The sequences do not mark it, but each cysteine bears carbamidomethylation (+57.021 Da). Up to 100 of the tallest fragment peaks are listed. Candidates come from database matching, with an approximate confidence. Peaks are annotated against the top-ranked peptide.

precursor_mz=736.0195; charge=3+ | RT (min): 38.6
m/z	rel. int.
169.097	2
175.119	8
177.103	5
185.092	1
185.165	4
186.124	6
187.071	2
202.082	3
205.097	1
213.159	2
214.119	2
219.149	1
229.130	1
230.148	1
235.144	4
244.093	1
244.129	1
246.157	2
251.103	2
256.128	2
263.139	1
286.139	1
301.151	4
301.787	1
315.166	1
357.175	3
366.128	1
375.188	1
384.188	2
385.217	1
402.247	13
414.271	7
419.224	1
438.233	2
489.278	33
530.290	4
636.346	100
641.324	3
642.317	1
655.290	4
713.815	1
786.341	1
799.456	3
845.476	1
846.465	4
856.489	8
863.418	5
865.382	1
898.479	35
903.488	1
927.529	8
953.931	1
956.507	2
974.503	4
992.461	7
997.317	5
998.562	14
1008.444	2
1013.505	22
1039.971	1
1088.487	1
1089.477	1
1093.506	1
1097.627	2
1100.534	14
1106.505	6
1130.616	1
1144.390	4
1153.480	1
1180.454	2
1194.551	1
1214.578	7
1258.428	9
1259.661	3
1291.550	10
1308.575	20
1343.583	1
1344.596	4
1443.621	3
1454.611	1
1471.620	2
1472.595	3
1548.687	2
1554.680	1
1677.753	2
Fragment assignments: {"y1": 175.119, "y2": 246.157, "y4": 402.247, "y5": 489.278, "y6": 636.346, "y8": 898.479, "y9": 1013.505, "y10": 1100.534, "y11": 1214.578, "b2": 186.124, "b3": 301.151, "b5": 530.290, "b8": 863.418, "b9": 992.461, "b10": 1106.505, "b12": 1308.575, "b13": 1471.620, "y2-NH3": 229.130, "y4-NH3": 385.217, "b2-NH3": 169.097, "b4-H2O": 384.188, "b6-H2O": 641.324, "b6-NH3": 642.317, "b10-H2O": 1088.487, "b10-NH3": 1089.477, "b12-NH3": 1291.550, "b13-NH3": 1454.611, "internal-GF-CO": 177.103, "internal-EG": 187.071, "internal-NS": 202.082, "internal-GF": 205.097, "internal-TK": 230.148, "internal-YV-CO": 235.144, "internal-EN": 244.093, "internal-SGV": 244.129, "internal-YV": 263.139, "internal-KEG": 315.166, "internal-SDY": 366.128}
Sequences that fit:
1) KGDTKEGFENSDYVFSGVAR - secure
Modified residues: none | Mass error: +1.3 ppm | Bonds covered: 14 of 19 | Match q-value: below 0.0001 | Protein's organism: Sordaria macrospora | Measured neutral mass: 2205.037 Da | Order not shown by the fragments: K1-G2, T4-K5, E6-F8, G17-V18

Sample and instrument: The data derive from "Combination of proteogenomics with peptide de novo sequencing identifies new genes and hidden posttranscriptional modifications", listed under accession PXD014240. Origin (species): Sordaria macrospora. Sample conditions: strain: R19027 (wild type); genotype: wild type; genome: PRJNA391581; material: mycelium; time: 7 days; medium: BMM liquid medium; method: trypsin digestion, pH 8. The sample was digested using trypsin.